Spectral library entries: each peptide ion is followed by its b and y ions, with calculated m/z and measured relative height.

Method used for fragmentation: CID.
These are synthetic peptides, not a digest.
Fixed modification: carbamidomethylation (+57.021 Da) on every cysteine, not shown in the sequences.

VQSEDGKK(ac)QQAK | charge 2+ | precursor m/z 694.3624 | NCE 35
- 228.134:8 b2
- 346.208:5 y3
- 457.733:7 b8 2+
- 472.762:13 y8 2+
- 474.267:10 y4
- 559.236:5 b5
- 580.799:100 y10 2+
- 585.791:13 b10 2+
- 616.257:26 b6
- 621.310:11 b11 2+
- 644.373:45 y5
- 744.352:17 b7
- 772.468:7 y6
- 829.489:68 y7
- 914.458:17 b8
- 944.516:52 y8
- 1042.516:20 b9
- 1073.559:8 y9
- 1160.591:62 y10
- 1170.575:24 b10
- 1241.612:7 b11

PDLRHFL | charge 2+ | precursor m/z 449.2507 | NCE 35
- 213.087:30 b2
- 279.170:38 y2
- 286.669:3 y4 2+
- 310.169:4 b5 2+
- 326.171:2 b3
- 343.211:94 y5 2+
- 383.703:100 b6 2+
- 400.724:8 y6 2+
- 416.229:3 y3
- 482.272:6 b4
- 572.330:12 y4
- 619.331:35 b5
- 685.414:42 y5
- 766.399:3 b6
- 800.441:9 y6

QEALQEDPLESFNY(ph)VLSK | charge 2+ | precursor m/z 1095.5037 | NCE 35
- 329.146:2 b3
- 347.229:4 y3
- 442.230:2 b4
- 446.297:7 y4
- 570.288:5 b5
- 583.760:2 y9 2+
- 640.302:1 y10 2+
- 688.828:5 y11 2+
- 689.327:5 y5
- 699.331:5 b6
- 746.342:3 y12 2+
- 803.370:11 y6
- 810.863:2 y13 2+
- 814.358:18 b7
- 874.893:14 y14 2+
- 911.411:5 b8
- 931.435:13 y15 2+
- 950.438:20 y7
- 966.953:12 y16 2+
- 1024.495:9 b9
- 1031.474:15 y17 2+
- 1037.470:69 y8
- 1153.537:12 b10
- 1166.513:21 y9
- 1240.569:5 b11
- 1279.597:4 y10
- 1376.650:100 y11
- 1387.638:3 b12
- 1491.677:52 y12
- 1501.681:3 b13
- 1620.719:8 y13
- 1744.710:1 b14
- 1748.778:2 y14
- 1843.779:5 b15
- 1861.862:3 y15
- 1956.863:3 b16

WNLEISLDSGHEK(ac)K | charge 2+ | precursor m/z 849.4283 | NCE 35
- 301.130:10 b2
- 317.218:6 y2
- 414.214:13 b3
- 446.261:4 y3
- 478.246:1 y8 2+
- 521.762:3 y9 2+
- 543.256:12 b4
- 578.304:5 y10 2+
- 583.320:4 y4
- 626.801:2 b11 2+
- 640.341:12 y5
- 642.825:8 y11 2+
- 656.340:16 b5
- 691.323:11 b12 2+
- 699.367:40 y12 2+
- 727.373:48 y6
- 743.372:6 b6
- 756.389:15 y13 2+
- 776.376:9 b13 2+
- 842.400:23 y7
- 856.456:2 b7
- 955.484:15 y8
- 971.483:8 b8
- 1042.516:100 y9
- 1058.515:5 b9
- 1115.537:3 b10
- 1155.600:42 y10
- 1252.596:6 b11
- 1284.643:24 y11
- 1381.638:18 b12
- 1397.727:9 y12
- 1551.744:8 b13

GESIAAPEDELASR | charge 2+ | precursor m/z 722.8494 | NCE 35
- 262.151:1 y2
- 274.103:1 b3
- 333.188:2 y3
- 387.187:2 b4
- 446.272:1 y4
- 458.225:5 b5
- 458.722:1 y8 2+
- 494.241:3 y9 2+
- 529.262:17 b6
- 575.315:2 y5
- 586.301:3 y11 2+
- 629.817:7 y12 2+
- 690.342:5 y6
- 694.339:3 y13 2+
- 916.437:100 y8
- 987.474:36 y9
- 1058.511:23 y10
- 1183.548:1 b12
- 1270.580:1 b13

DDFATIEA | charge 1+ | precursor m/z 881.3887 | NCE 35
- 378.130:2 b3
- 433.229:3 y4
- 449.167:3 b4
- 504.266:3 y5
- 550.214:16 b5
- 651.335:5 y6
- 663.298:100 b6
- 792.341:88 b7

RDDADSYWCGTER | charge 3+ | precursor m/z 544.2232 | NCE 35
- 175.119:6 y1
- 231.619:1 y4 2+
- 272.135:1 b2
- 287.117:2 b5 2+
- 304.162:8 y2
- 311.634:31 y5 2+
- 330.633:3 b6 2+
- 387.162:5 b3
- 405.209:60 y3
- 412.164:14 b7 2+
- 458.199:6 b4
- 462.231:92 y4
- 486.206:19 y7 2+
- 505.204:99 b8 2+
- 529.722:20 y8 2+
- 573.226:10 b5
- 585.219:57 b9 2+
- 587.235:4 y9 2+
- 613.730:8 b10 2+
- 622.261:100 y5
- 660.258:29 b6
- 664.254:11 b11 2+
- 680.267:2 y11 2+
- 728.775:13 b12 2+
- 808.341:49 y6
- 823.322:80 b7
- 971.404:1 y7
- 1009.401:13 b8

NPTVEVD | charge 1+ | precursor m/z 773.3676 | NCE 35
- 313.151:3 b3
- 412.219:14 b4
- 461.224:2 y4
- 541.262:42 b5
- 562.272:4 y5
- 640.330:100 b6
- 659.325:12 y6

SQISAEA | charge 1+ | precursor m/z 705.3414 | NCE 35
- 216.098:3 b2
- 329.182:8 b3
- 377.167:5 y4
- 416.214:9 b4
- 487.251:25 b5
- 490.251:16 y5
- 616.294:100 b6

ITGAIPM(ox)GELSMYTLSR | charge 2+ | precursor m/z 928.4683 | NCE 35
- 343.198:8 b4
- 456.282:13 b5
- 476.283:2 y4
- 639.346:3 y5
- 700.831:53 y12 2+
- 757.391:6 b8
- 770.387:2 y6
- 821.402:5 y15 2+
- 857.419:5 y7
- 871.926:4 y16 2+
- 886.434:2 b9
- 970.503:4 y8
- 999.518:2 b10
- 1099.545:2 y9
- 1156.567:4 y10
- 1217.590:2 b12
- 1303.602:2 y11
- 1380.654:2 b13
- 1400.655:100 y12
- 1481.701:1 b14
- 1513.739:2 y13
- 1594.786:3 b15

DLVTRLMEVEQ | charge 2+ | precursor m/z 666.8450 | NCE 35
- 229.118:3 b2
- 276.119:22 y2
- 328.187:2 b3
- 375.187:17 y3
- 429.234:2 b4
- 504.230:28 y4
- 529.289:6 b9 2+
- 552.790:6 y9 2+
- 585.336:7 b5
- 593.810:13 b10 2+
- 609.332:2 y10 2+
- 635.271:10 y5
- 698.420:11 b6
- 748.355:5 y6
- 829.460:53 b7
- 904.456:2 y7
- 958.503:47 b8
- 1005.503:9 y8
- 1057.571:100 b9
- 1104.572:2 y9
- 1186.614:48 b10

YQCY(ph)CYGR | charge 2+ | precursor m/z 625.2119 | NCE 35
- 232.140:4 y2
- 292.129:24 b2
- 395.204:6 y3
- 452.160:7 b3
- 479.651:9 y6 2+
- 543.680:9 y7 2+
- 555.234:9 y4
- 695.190:2 b4
- 798.264:23 y5
- 855.220:1 b5
- 958.295:100 y6
- 1018.283:3 b6
- 1075.305:1 b7

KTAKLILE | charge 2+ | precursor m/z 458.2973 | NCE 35
- 148.060:16 y1
- 215.145:1 b4 2+
- 230.150:5 b2
- 261.145:37 y2
- 301.187:4 b3
- 328.229:5 b6 2+
- 343.726:3 y6 2+
- 374.229:5 y3
- 384.771:55 b7 2+
- 394.250:7 y7 2+
- 429.282:9 b4
- 487.313:2 y4
- 542.366:15 b5
- 615.408:6 y5
- 655.450:37 b6
- 686.445:32 y6
- 768.534:30 b7
- 787.492:100 y7

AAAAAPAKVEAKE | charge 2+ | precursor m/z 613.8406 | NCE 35
- 214.119:11 b3
- 276.155:4 y2
- 285.156:22 b4
- 347.193:13 y3
- 356.193:20 b5
- 436.248:10 y8 2+
- 471.766:10 y9 2+
- 476.235:4 y4
- 507.285:12 y10 2+
- 524.283:2 b7
- 540.314:6 b12 2+
- 542.803:32 y11 2+
- 575.304:4 y5
- 578.322:8 y12 2+
- 703.398:3 y6
- 751.446:6 b9
- 774.436:2 y7
- 871.488:100 y8
- 880.489:27 b10
- 942.525:23 y9
- 951.526:19 b11
- 1013.563:5 y10
- 1079.621:2 b12
- 1084.600:3 y11